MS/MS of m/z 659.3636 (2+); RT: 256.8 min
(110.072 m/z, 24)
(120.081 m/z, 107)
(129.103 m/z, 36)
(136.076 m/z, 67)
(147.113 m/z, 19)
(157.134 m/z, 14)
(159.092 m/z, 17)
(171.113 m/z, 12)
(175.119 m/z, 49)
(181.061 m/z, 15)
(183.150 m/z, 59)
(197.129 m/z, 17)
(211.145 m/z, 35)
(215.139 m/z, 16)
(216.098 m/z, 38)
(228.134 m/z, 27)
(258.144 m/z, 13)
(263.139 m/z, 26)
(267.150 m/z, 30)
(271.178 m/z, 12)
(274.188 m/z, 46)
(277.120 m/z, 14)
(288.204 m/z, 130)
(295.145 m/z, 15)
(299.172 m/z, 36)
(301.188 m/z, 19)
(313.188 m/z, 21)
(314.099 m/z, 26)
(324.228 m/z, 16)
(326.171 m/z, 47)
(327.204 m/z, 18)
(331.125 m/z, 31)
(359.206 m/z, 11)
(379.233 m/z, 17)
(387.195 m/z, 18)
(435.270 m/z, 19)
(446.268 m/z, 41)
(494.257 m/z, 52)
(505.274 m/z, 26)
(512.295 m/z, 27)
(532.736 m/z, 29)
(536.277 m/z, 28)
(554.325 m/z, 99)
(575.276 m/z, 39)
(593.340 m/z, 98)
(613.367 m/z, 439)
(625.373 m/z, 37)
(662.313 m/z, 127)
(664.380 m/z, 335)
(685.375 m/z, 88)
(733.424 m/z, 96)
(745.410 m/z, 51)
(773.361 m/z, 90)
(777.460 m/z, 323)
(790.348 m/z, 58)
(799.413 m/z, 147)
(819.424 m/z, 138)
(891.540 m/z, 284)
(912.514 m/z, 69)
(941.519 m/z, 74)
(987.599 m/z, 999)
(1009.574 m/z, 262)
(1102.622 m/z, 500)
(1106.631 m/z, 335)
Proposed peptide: SQDPLLAFLASR (confidence 99%)
PTMs: none; Molecular formula: C59H96N16O18; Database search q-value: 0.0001; Measured neutral mass: 1316.713 Da; Order taken from the database: S1-Q2, P4-L5, L9-S11
Peaks accounted for: {"imm. F": 120.081, "y(1)": 175.119, "internal-PL-CO": 183.150, "internal-PL": 211.145, "b(2)": 216.098, "b(3)-NH3": 314.099, "internal-PLL": 324.228, "internal-DPL": 326.171, "b(3)": 331.125, "y(4)": 446.268, "y(5)": 593.340, "y(6)": 664.380, "y(7)": 777.460, "y(9)": 987.599, "y(10)": 1102.622}
Likely co-fragmented peptide: LGQLAAALQPPLADPLDLR, 3+, precursor 658.05. Ions: b(2) 171.113, y(2) 288.204, b(3) 299.172, y(5) 613.367, y(8) 912.514, y(9) 1009.574

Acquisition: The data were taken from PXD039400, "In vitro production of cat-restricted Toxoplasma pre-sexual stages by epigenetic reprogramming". Organisms in this study: Homo sapiens and Toxoplasma gondii RH. The sample: strain: RH AP2XII-1 mAID / AP2XI-2 mAID; material: infected human foreskin fibroblast cells; genotype: AP2XII-1 and AP2XI-2 conditional double knockdown (auxin-inducible degron); treatment: indole-3-acetic acid (AP2 depletion); time: 48 h; medium: DMEM with 10% fetal bovine serum. Proteins were digested with trypsin. Instrument of acquisition: Q Exactive HF.